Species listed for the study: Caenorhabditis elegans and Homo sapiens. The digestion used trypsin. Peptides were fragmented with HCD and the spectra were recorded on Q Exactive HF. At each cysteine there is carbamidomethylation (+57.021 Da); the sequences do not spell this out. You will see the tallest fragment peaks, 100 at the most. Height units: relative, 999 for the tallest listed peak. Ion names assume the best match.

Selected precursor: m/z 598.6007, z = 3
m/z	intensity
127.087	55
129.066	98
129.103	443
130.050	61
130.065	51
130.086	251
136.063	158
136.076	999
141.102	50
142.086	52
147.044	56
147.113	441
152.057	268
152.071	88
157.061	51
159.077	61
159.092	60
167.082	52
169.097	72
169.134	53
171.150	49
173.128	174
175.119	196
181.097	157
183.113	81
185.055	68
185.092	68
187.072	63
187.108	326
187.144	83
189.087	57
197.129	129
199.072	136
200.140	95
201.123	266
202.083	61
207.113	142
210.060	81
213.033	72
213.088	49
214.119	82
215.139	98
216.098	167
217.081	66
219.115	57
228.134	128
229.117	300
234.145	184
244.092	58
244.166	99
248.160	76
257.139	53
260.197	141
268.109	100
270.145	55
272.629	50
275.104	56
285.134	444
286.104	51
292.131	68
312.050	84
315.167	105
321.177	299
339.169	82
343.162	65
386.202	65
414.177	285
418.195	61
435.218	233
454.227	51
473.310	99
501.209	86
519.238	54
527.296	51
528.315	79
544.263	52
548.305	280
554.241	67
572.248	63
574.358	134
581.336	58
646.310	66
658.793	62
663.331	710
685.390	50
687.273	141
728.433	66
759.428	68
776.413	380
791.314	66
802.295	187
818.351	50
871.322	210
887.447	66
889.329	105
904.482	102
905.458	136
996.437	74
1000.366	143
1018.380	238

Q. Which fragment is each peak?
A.
| m/z | ion |
|---|---|
| 129.103 | y1-H2O+ |
| 130.086 | y1-NH3+ |
| 147.113 | y1+ |
| 234.145 | y2+ |
| 257.139 | a2+ |
| 285.134 | b2+ |
| 315.167 | internal-LNS |
| 321.177 | y3+ |
| 343.162 | internal-DLN |
| 414.177 | b3+ |
| 418.195 | y4-NH3+ |
| 435.218 | y4+ |
| 501.209 | b4+ |
| 548.305 | y5+ |
| 554.241 | b5-H2O+ |
| 572.248 | b5+ |
| 646.310 | y6-NH3+ |
| 663.331 | y6+ |
| 687.273 | b6+ |
| 776.413 | y7+ |
| 802.295 | b7+ |
| 871.322 | b8-H2O+ |
| 887.447 | y8-H2O+ |
| 889.329 | b8+ |
| 905.458 | y8+ |
| 1000.366 | b9-H2O+ |
| 1018.380 | b9+ |

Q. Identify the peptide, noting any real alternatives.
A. FHESADDSEIDLNSSK - 99%

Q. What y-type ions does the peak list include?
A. y1, y2, y3, y4, y5, y6, y7 and y8.

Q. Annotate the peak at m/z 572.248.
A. Assignment for m/z 572.248: b5+, i.e. the first 5 residues (FHESA), charge 1+.

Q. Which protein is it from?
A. Sun domain-containing protein 1 (sun-1, Q20924, Caenorhabditis elegans), residues 55 to 70.

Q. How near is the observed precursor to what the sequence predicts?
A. The expected m/z is 598.5990, making the error +2.9 ppm.